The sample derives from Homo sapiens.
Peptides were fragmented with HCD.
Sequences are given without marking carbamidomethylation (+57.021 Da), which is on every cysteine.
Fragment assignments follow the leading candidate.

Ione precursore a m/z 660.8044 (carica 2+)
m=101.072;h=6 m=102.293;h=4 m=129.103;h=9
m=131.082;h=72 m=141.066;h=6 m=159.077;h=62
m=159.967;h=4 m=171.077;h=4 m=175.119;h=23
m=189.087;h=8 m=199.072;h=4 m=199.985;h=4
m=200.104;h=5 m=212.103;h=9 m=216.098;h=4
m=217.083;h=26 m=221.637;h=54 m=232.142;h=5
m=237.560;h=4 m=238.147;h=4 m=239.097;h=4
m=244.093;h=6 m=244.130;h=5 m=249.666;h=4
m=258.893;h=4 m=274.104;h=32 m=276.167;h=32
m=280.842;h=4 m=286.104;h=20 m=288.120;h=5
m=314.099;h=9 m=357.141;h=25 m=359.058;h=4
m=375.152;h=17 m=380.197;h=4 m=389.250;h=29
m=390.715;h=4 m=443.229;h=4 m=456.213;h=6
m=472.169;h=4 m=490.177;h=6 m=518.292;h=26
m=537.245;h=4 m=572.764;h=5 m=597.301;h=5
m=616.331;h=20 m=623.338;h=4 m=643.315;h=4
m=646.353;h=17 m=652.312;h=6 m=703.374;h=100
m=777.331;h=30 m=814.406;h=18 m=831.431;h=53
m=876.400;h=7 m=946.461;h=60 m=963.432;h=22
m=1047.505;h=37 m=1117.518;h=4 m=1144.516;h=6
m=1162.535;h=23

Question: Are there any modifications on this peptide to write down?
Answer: No, nothing to report.

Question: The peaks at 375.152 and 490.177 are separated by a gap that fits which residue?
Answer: A gap of 115.025 fits aspartate (D), residue mass 115.027.

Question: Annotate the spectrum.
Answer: {"175.119": "y1", "276.167": "y2", "389.250": "y3", "518.292": "y4", "646.353": "y5", "703.374": "y6", "831.431": "y7", "946.461": "y8", "1047.505": "y9", "1162.535": "y10", "159.077": "b2", "274.104": "b3", "375.152": "b4", "490.177": "b5", "814.406": "y7-NH3", "1144.516": "y10-H2O", "572.764": "y10-H2O(2+)", "141.066": "b2-H2O", "357.141": "b4-H2O", "472.169": "b5-H2O", "131.082": "a2", "189.087": "internal DT-CO", "199.072": "internal DT-H2O", "216.098": "internal DQ-CO", "217.083": "internal DT", "244.093": "internal DQ", "288.120": "internal ADT", "101.072": "imm. Q"}

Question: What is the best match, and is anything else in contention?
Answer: SADTDQGQELTR, secure

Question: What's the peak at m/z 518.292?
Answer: m/z 518.292 is assigned as y4, that is, the last 4 residues (ELTR), charge 1+.

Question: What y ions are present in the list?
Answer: y1, y2, y3, y4, y5, y6, y7, y8, y9 and y10.

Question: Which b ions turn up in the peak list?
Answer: b2, b3, b4 and b5.

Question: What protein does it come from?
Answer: Uroplakin-1a (UPK1A, O00322), residues 137 to 148.